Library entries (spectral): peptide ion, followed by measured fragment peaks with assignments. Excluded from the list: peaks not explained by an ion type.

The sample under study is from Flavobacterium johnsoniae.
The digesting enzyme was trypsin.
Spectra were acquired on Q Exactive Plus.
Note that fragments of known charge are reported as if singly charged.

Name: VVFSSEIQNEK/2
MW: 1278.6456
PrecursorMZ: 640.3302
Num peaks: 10
120.081 52 imm F
129.102 29 y1-H2O
147.112 8 y1
171.149 100 a2
199.143 47 b2
390.198 14 y3
518.257 17 y4
631.338 20 y5
934.447 53 y8
1081.515 93 y9
Certainty: very strong, 99%